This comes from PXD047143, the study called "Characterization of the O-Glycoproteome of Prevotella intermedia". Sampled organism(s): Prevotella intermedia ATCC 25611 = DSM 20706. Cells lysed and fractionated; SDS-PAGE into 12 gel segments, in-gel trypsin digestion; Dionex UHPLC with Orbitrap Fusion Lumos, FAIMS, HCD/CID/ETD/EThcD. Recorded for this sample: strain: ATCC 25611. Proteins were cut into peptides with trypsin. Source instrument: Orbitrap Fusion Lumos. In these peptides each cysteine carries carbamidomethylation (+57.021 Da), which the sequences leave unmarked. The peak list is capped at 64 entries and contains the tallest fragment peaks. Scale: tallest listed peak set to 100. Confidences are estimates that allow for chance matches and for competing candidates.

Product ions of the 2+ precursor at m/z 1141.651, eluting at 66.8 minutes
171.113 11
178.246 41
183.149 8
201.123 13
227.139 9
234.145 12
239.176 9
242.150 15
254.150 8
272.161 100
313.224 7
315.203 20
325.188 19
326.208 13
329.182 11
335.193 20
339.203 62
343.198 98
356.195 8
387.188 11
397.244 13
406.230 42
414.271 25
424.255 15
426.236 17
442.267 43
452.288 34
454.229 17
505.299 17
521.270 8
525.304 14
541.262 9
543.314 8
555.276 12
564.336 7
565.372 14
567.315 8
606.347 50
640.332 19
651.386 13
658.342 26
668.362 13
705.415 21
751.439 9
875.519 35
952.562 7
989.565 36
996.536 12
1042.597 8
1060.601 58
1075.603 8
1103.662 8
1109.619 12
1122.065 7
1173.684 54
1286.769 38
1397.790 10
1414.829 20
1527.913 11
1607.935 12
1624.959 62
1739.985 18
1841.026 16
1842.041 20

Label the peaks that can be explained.
171.113	int(GL)
201.123	int(VT)
234.145	y2
242.150	int(LQ)
254.150	b3-H2O
272.161	b3
315.203	a4
325.188	b4-H2O
335.193	y3
339.203	int(PLQ)
343.198	b4
356.195	int(IANG)
387.188	int(AVTD)
406.230	y4
414.271	a5
424.255	b5-H2O
442.267	b5
452.288	int(PLQI)
454.229	int(DPLQ)
505.299	y5
525.304	b6-H2O
543.314	b6
565.372	int(PLQII)
606.347	y6
640.332	b7-H2O
658.342	b7
705.415	y7
875.519	y9
989.565	y10
996.536	b10
1042.597	y11-H2O
1060.601	y11
1109.619	b11
1173.684	y12
1286.769	y13
1397.790	y14-NH3
1414.829	y14
1527.913	y15
1607.935	y16-NH3
1624.959	y16
1739.985	y17
1841.026	y18
1842.041	y18 M+1

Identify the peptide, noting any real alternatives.
TGLAVTDPLQIIANGLVTVATSK, probability 99%

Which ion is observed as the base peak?
m/z 272.161 = b3; the first 3 residues (TGL), charge 1+.

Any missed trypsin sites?
Missed cleavages: none.